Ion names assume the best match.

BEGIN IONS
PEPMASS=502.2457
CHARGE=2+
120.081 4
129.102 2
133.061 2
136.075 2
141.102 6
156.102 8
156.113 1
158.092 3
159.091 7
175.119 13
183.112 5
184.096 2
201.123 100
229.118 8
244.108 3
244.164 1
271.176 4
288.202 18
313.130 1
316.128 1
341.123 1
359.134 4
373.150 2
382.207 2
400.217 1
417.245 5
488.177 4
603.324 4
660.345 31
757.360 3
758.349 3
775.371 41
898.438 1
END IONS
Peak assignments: y1-NH3 (158.09); imm(W) (159.09); y1 (175.12); a2 (201.12); b2 (229.12); int GW (244.11); y2-NH3 (271.18); y2 (288.20); int WE (316.13); int DGW (359.13); int GWE (373.15); y3-NH3 (400.22); y3 (417.25); int DGWE (488.18); y4 (603.32); y5 (660.35); y6-H2O (757.36); y6-NH3 (758.35); y6 (775.37)
Proposed peptide: DIDGWEIR [very high, 99%]
Mods: none
Molecular formula: C44H66N12O15
Monoisotopic mass: 1002.4771 Da
Precursor mass error: -0.2 ppm
Cleavages seen: 6 of 7
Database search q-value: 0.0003

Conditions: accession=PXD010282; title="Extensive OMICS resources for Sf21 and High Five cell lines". The study covers Spodoptera frugiperda and Trichoplusia ni. Sample conditions: strain: Sf21; material: cells; extract: tryptic peptides, high pH reversed-phase prefractionated; method: MaxQuant Andromeda peak list, HCD FTMS. Proteins were digested with trypsin. Peaks come from MaxQuant's processed lists, in which most multiply charged fragments are given as 1+.